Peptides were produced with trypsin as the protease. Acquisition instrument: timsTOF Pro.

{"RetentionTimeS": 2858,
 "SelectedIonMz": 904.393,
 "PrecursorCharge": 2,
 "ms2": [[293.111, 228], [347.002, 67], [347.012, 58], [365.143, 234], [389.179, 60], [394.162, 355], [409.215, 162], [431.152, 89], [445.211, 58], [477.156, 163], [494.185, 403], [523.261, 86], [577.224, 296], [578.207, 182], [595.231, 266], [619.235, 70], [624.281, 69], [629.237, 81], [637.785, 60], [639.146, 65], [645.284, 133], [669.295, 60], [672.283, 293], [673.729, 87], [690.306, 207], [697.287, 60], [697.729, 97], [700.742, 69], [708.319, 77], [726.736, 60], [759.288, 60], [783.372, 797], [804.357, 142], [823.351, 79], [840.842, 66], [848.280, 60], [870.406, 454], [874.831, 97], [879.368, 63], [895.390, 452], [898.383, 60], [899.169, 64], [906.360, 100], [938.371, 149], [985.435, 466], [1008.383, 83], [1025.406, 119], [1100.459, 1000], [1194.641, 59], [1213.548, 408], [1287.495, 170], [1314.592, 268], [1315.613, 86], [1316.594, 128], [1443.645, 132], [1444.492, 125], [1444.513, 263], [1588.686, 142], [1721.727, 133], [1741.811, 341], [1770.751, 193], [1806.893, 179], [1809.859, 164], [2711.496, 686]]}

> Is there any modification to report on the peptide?
No.

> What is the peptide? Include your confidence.
SNYETIDDSPYNYAR 0.99

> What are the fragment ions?
m/z 1100.46: y(9)
m/z 783.37: y(6)
m/z 985.44: y(8)
m/z 870.41: y(7)
m/z 895.39: prec-H2O^2
m/z 1213.55: y(10)
m/z 494.19: b(4)
m/z 394.16: int YET
m/z 577.22: b(5)-H2O
m/z 1314.59: y(11)
m/z 595.23: b(5)
m/z 365.14: b(3)
m/z 293.11: int YE
m/z 690.31: b(6)-H2O
m/z 578.21: b(5)-NH3
m/z 477.16: b(4)-NH3
m/z 409.22: y(3)
m/z 938.37: b(8)
m/z 1588.69: y(13)-H2O
m/z 1443.65: y(12)
m/z 1025.41: b(9)
m/z 523.26: y(4)
m/z 1008.38: b(9)-NH3
m/z 823.35: b(7)
m/z 708.32: b(6)
m/z 669.30: y(5)-NH3

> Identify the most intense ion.
m/z 1100.459 represents y(9), namely the last 9 residues (DDSPYNYAR), charge 1+.

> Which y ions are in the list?
y3, y4, y6, y7, y8, y9, y10, y11 and y12.